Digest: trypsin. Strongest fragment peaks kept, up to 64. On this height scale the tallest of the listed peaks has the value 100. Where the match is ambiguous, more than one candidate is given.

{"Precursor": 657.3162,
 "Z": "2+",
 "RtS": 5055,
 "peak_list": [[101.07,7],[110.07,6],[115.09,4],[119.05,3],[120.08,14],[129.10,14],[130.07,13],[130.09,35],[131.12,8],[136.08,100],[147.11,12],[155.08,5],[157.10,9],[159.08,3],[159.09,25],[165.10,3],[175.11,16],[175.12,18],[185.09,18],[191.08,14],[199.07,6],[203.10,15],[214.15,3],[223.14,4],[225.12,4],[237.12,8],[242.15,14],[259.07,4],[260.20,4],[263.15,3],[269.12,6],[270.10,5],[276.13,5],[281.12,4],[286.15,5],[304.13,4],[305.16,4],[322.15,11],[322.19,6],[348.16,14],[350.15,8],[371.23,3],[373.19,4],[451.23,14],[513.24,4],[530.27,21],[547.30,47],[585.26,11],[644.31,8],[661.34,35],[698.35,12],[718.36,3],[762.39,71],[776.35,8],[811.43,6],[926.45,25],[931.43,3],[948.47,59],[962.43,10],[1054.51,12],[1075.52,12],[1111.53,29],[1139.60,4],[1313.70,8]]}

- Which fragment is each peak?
  y1 +R 175.12; y2 +F 322.19; y4 +PQ 547.30; y5 +N 661.34; y6 +T 762.39; y7 +W 948.47; y8 +Y 1111.53; b2 +TT 203.10; y2-NH3 305.16; y4-NH3 530.27; y5-NH3 644.31; y6-NH3 2+ 373.19; y7-NH3 931.43; b2-H2O 185.09; b3-H2O 348.16; a2 175.11; int. QF 276.13; int. YW-CO 322.15; int. YW 350.15; imm Q 101.07; imm F 120.08; imm Y 136.08; imm W 159.09

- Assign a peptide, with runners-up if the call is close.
  * TTYWTNPQFR | very strong, 99%
Probable co-eluting peptide: ERPSDLIDQLK (2+, m/z 657.36): y1 147.11; y2 260.20; b2 286.15; b5 585.26; b6 698.35; b7 811.43; b8 926.45; b9 1054.51